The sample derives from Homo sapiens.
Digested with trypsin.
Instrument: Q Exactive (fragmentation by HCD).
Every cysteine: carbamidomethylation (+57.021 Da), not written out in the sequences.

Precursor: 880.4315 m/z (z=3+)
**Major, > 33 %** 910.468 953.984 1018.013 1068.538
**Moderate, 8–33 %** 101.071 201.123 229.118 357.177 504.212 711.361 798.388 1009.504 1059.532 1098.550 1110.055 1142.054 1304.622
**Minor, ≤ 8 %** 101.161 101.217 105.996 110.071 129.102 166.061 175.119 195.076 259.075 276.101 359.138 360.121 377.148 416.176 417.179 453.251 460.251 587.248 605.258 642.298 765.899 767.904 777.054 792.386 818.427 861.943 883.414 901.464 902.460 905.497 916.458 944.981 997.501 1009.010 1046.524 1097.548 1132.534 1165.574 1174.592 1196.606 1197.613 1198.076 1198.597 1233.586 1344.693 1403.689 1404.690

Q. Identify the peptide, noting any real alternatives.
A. DIQM[Oxidation]TQSPSTLSASVGDRVTITCR, 99%

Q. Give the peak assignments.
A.
Q immonium	101.071
y1	175.119
a2	201.123
b2	229.118
QM[Oxidation] internal	276.101
b3	357.177
QM[Oxidation]T-H2O internal	359.138
QM[Oxidation]T internal	377.148
y7 2+	453.251
b4	504.212
b5-H2O	587.248
b5	605.258
y13 2+	711.361
y14 2+	767.904
y15 2+	818.427
y16 2+	861.943
y17-H2O 2+	901.464
y7	905.497
y17 2+	910.468
y18-H2O 2+	944.981
y18 2+	953.984
y19-H2O 2+	1009.010
y19-NH3 2+	1009.504
y19 2+	1018.013
y9-H2O	1059.532
y20 2+	1068.538
y21-CH4SO 2+	1110.055
y21 2+	1142.054
y13-NH3	1404.690

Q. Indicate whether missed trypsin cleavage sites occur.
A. Cleavage did not occur after R18; the total is 1.